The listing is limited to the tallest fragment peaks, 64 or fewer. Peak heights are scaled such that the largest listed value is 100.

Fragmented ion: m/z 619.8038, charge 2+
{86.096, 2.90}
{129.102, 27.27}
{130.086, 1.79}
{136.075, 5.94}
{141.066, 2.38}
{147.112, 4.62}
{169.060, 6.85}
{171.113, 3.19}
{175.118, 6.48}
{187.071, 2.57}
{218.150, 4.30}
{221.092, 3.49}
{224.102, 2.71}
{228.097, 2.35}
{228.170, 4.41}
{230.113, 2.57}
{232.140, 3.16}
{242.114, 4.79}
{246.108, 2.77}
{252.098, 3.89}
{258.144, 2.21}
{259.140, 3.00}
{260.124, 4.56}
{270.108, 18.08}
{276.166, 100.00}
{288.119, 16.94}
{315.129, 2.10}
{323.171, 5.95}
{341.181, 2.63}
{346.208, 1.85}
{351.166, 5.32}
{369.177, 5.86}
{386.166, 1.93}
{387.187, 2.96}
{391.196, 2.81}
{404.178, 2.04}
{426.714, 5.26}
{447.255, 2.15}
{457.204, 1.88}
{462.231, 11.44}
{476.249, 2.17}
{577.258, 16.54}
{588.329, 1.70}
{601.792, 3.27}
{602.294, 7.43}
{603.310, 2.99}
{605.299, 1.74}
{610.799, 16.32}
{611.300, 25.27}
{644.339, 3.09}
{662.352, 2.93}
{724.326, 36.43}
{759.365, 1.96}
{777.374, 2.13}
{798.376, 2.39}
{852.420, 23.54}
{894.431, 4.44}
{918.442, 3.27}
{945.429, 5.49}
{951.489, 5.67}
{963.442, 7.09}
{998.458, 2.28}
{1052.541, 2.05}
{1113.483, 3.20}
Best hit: [Acetyl]-SGTVKFDADTR
ID confidence: probable
Runners-up: none found
Modifications: acetylation on the N-terminus; Theoretical neutral mass: 1237.5939 Da; Share of listed intensity explained: 66%; Backbone bonds with an ion: 9 of 10; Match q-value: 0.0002
Peak annotations: y1 at 175.118 | y2 at 276.166 | y3 at 391.196 | y4 at 462.231 | y5 at 577.258 | y6 at 724.326 | y7 at 852.420 | y7++ at 426.714 | y8 at 951.489 | y8++ at 476.249 | y9 at 1052.541 | b2 at 187.071 | b3 at 288.119 | b4 at 387.187 | b5++ at 258.144 | b6 at 662.352 | b7 at 777.374 | b9 at 963.442 | y2-NH3 at 259.140 | b2-H2O at 169.060 | b3-H2O at 270.108 | b4-H2O at 369.177 | b6-H2O at 644.339 | b7-H2O at 759.365 | b9-H2O at 945.429 | a3 at 260.124 | precursor-H2O++ at 610.799 | internal VK at 228.170

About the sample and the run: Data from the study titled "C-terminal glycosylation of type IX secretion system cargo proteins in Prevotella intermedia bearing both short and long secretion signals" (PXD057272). The sample material stems from Prevotella intermedia ATCC 25611 = DSM 20706. Sample conditions: strain: ATCC 25611; medium: brain-heart infusion and tryptic soy broth with hemin, vitamin K and cysteine; time: 24 h growth. Digestion protease: trypsin. The instrument was Orbitrap Fusion Lumos.